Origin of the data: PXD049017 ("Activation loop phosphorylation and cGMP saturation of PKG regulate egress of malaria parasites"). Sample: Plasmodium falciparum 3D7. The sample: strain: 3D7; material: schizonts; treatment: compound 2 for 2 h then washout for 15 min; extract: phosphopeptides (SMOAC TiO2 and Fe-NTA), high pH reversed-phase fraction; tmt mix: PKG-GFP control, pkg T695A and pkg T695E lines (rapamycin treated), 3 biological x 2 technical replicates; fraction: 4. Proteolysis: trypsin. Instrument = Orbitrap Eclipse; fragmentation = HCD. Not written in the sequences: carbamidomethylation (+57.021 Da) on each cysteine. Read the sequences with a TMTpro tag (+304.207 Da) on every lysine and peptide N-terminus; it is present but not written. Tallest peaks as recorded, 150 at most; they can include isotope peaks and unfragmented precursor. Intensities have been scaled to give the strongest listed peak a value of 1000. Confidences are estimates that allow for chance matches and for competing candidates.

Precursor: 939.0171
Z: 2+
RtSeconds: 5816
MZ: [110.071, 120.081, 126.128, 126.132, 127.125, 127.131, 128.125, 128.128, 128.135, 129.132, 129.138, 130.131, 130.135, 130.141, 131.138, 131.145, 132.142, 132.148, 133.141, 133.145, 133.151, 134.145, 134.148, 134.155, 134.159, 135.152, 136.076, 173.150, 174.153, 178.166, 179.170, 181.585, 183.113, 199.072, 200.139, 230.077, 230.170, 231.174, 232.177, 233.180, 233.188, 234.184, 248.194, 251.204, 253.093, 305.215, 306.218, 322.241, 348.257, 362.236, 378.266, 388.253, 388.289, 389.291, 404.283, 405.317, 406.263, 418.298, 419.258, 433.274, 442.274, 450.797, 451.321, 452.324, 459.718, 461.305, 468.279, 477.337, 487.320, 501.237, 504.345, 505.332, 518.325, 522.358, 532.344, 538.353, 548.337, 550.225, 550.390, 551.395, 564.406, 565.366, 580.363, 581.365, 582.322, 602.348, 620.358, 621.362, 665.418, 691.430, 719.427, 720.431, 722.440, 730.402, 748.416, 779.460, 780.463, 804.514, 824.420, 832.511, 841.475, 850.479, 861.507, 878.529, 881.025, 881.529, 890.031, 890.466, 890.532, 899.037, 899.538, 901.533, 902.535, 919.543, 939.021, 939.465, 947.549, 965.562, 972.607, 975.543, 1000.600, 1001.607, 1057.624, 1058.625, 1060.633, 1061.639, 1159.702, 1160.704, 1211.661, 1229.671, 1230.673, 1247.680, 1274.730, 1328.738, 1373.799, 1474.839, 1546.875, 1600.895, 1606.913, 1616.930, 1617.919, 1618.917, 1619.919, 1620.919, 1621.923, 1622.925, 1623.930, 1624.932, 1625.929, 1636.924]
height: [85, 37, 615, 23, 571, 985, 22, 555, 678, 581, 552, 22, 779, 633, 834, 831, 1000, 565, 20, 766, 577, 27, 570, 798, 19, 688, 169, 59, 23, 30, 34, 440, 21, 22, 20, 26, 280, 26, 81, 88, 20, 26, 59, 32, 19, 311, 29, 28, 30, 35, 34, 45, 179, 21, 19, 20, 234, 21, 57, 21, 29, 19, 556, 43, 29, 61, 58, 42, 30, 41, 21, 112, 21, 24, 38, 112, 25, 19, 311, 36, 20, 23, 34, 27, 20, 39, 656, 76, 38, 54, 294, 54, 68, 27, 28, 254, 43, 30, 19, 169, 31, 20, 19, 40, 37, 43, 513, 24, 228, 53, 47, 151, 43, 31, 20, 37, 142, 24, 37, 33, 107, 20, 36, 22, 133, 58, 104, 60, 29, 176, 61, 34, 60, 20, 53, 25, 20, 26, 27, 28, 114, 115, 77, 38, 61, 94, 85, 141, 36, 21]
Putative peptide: TVDVIS(ph)VGGDVK
Conf.: secure, 99%
Next best: -
Molecular formula: C67[13C]14H140N15[15N]4O28P; Theoretical neutral mass: 1876.0204 Da; Error: -0.4 ppm; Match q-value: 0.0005; Source protein: DNA repair protein rhp16, putative (PF3D7_1250800, Q8I4S6); Species: Plasmodium falciparum; Observed mass: 1876.020 Da; Stretches of unproven order: none
Peaks accounted for: 126.128 (reporter); 126.132 (reporter); 127.125 (reporter); 127.131 (reporter); 128.125 (reporter); 128.128 (reporter); 128.135 (reporter); 129.132 (reporter); 129.138 (reporter); 130.131 (reporter); 130.135 (reporter); 130.141 (reporter); 131.138 (reporter); 131.145 (reporter); 132.142 (reporter); 132.148 (reporter); 133.141 (reporter); 133.145 (reporter); 133.151 (reporter); 134.145 (reporter); 134.148 (reporter); 134.155 (reporter); 134.159 (reporter); 135.152 (reporter); 230.077 (internal GGD); 305.215 (whole tag); 306.218 (whole tag M+1); 378.266 (a1); 406.263 (b1); 451.321 (y1); 452.324 (y1 M+1); 477.337 (a2); 487.320 (b2-H2O); 505.332 (b2); 550.390 (y2); 551.395 (y2 M+1); 602.348 (b3-H2O); 620.358 (b3); 621.362 (b3 M+1); 665.418 (y3); 691.430 (a4); 719.427 (b4); 720.431 (b4 M+1); 722.440 (y4); 779.460 (y5); 780.463 (y5 M+1); 804.514 (a5); 832.511 (b5); 861.507 (y6-NH3); 878.529 (y6); 890.031 (precursor-H3PO4++); 890.532 (precursor-H3PO4++ M+1); 901.533 (b6-H3PO4); 902.535 (b6-H3PO4 M+1); 939.021 (precursor++); 947.549 (y7-H3PO4); 1000.600 (b7-H3PO4); 1001.607 (b7-H3PO4 M+1); 1057.624 (b8-H3PO4); 1058.625 (b8-H3PO4 M+1); 1060.633 (y8-H3PO4); 1061.639 (y8-H3PO4 M+1); 1159.702 (y9-H3PO4); 1160.704 (y9-H3PO4 M+1); 1229.671 (b10-H3PO4); 1230.673 (b10-H3PO4 M+1); 1274.730 (y10-H3PO4); 1328.738 (b11-H3PO4); 1373.799 (y11-H3PO4)